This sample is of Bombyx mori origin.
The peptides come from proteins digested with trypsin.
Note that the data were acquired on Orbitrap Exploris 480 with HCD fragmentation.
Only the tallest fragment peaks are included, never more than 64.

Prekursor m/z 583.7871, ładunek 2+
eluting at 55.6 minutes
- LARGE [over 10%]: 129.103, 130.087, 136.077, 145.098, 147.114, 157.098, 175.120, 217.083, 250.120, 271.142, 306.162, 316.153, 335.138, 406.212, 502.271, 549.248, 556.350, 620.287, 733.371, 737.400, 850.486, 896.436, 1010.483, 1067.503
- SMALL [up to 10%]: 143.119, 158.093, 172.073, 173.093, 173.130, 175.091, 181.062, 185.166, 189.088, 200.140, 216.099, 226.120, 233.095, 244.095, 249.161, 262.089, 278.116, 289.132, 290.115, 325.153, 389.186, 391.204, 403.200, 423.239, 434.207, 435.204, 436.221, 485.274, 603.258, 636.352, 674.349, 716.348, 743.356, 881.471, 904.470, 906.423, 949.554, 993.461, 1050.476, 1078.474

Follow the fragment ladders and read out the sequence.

The precursor, m/z 583.7871 with charge state 2+, has neutral mass 1165.560 Da.

The y ladder begins at 19.018 (water plus a proton) and is read from the C-terminus:
y1 175.120: +156.102 = R
y2 306.162: +131.042 = M
y3 435.204: +129.042 = E
y4 549.248: +114.044 = N
y5 620.287: +71.039 = A
y6 733.371: +113.084 = L/I
y7 896.436: +163.065 = Y
y8 1010.483: +114.047 = N
y9 1067.503: +57.020 = G
Delta mass, final y ion to intact peptide (MH+): 99.06 = V

Reading the b ions from the N-terminus, with a proton (1.007) as the start:
b ion 157.098: +156.091 = a gap that could be R, or G + V
b ion 271.142: +114.044 = N
b ion 434.207: +163.065 = Y

The matched peptide reads VGNYIANEMR and has a calculated mass of 1165.555 Da. These steps cannot tell L from I.

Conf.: 99%
Peak identities: 129.103: a2, 136.077: imm(Y), 157.098: b2, 158.093: y1-NH3, 172.073: int. GN, 175.120: y1, 216.099: int. NE-CO, 244.095: int. NE, 250.120: int. NY-CO, 271.142: b3, 278.116: int. NY, 289.132: y2-NH3, 306.162: y2, 335.138: int. GNY, 391.204: int. NYI, 406.212: a4, 434.207: b4, 435.204: y3, 549.248: y4, 603.258: y5-NH3, 620.287: y5, 716.348: y6-NH3, 733.371: y6, 896.436: y7, 993.461: y8-NH3, 1010.483: y8, 1050.476: y9-NH3, 1067.503: y9